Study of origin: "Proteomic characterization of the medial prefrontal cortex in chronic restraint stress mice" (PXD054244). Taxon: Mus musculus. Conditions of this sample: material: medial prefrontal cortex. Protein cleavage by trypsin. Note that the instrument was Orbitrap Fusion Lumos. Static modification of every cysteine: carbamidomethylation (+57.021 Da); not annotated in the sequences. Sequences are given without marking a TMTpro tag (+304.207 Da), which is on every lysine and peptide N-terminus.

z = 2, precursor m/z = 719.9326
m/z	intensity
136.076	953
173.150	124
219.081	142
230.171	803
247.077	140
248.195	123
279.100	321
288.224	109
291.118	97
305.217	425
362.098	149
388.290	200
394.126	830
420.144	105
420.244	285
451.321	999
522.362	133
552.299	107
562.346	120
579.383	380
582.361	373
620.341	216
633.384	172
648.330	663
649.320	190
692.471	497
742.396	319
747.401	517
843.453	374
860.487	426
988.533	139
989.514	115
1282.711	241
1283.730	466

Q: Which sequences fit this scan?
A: DNNVLQK
Match confidence: good

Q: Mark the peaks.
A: 451.321 y1, 579.383 y2, 692.471 y3, 420.244 b1, 648.330 b3, 747.401 b4, 860.487 b5, 988.533 b6, 562.346 y2-NH3, 843.453 b5-NH3, 620.341 a3, 305.217 intact tag

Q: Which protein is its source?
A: NADH-ubiquinone oxidoreductase chain 4 (Mtnd4, P03911), residues 87 to 93; number of other genes with the same peptide: 2.

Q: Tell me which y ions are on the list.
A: y1, y2 and y3.

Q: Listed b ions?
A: b1, b3, b4, b5 and b6.

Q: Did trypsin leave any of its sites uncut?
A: Zero.